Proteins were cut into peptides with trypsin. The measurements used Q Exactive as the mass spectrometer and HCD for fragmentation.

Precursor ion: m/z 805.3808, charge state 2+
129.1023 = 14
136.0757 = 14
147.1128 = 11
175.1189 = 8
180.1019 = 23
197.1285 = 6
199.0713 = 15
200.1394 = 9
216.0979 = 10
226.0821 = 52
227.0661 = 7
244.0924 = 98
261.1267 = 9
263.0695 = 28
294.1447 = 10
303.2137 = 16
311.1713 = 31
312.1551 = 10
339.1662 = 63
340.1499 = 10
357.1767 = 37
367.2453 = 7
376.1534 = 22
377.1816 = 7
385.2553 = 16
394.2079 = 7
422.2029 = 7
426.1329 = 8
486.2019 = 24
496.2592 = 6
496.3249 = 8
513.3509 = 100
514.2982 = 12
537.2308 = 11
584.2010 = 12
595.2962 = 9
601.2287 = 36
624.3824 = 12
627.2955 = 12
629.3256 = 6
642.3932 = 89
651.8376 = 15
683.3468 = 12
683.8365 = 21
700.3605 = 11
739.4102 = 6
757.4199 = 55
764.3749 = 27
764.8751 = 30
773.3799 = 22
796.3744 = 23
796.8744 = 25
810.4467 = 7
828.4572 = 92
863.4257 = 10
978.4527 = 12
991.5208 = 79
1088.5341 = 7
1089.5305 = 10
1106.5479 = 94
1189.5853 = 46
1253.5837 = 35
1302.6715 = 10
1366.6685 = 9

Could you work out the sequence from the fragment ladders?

Charge 2+ and m/z 805.3808 put the neutral mass of the precursor at 1608.747 Da.

y series, read from the C-terminus, starting from water plus a proton (19.018):
y1 147.1128: +128.0950 = K
y2 303.2137: +156.1009 = R
y4 513.3509: +210.1372 = perhaps L/I + P (order unknown)
y5 642.3932: +129.0423 = E
y6 757.4199: +115.0267 = D
y7 828.4572: +71.0373 = A
y8 991.5208: +163.0636 = Y
y9 1106.5479: +115.0271 = D
y10 1253.5837: +147.0358 = M(+15.99)
y11 1366.6685: +113.0848 = L/I
Interval from the last y ion to the full peptide (MH+): 243.09 = perhaps D + Q, or E + N, or G + W (order unknown)

b-ion ladder, read starting at the N-terminus, from a single proton (1.007):
b2 244.0924: +243.0851 = perhaps D + Q, or E + N, or G + W (order unknown)
b3 357.1767: +113.0843 = L/I

Reading, N- to C-terminus: [gap 243.0851]LM[Oxidation]DYADE[gap 210.1372]RK (unresolved stretches are given as masses). L stands for leucine or isoleucine, which have the same mass.

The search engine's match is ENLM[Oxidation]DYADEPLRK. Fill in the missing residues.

- EN: calculated 243.086, observed 243.0851
- PL: calculated 210.137, observed 210.1372
The peptide's calculated mass is 1608.745 Da.

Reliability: almost certain
Identified fragments:
- y1, 147.1128
- y2, 303.2137
- y4, 513.3509
- y5, 642.3932
- y6, 757.4199
- y7, 828.4572
- y8, 991.5208
- y8 2+, 496.2592
- y9, 1106.5479
- y10, 1253.5837
- y10 2+, 627.2955
- y11, 1366.6685
- y11 2+, 683.8365
- b2, 244.0924
- b3, 357.1767
- y1-H2O, 129.1023
- y4-NH3, 496.3249
- y5-H2O, 624.3824
- y6-H2O, 739.4102
- y7-H2O, 810.4467
- y9-H2O, 1088.5341
- y9-NH3, 1089.5305
- y10-CH4SO, 1189.5853
- y10-CH4SO 2+, 595.2962
- y11-CH4SO, 1302.6715
- y11-CH4SO 2+, 651.8376
- b2-H2O, 226.0821
- b2-NH3, 227.0661
- b3-H2O, 339.1662
- b3-NH3, 340.1499
- b4-H2O, 486.2019
- b5-H2O, 601.2287
- a2, 216.0979
- p-CH4SO 2+, 773.3799
- p-H2O 2+, 796.3744
- LM[Oxidation] internal, 261.1267
- M[Oxidation]D internal, 263.0695
- PLR internal, 367.2453
- LM[Oxidation]D internal, 376.1534
- M[Oxidation]DY internal, 426.1329
- immonium Y, 136.0757
- p-H2O 2+ 13C, 796.8744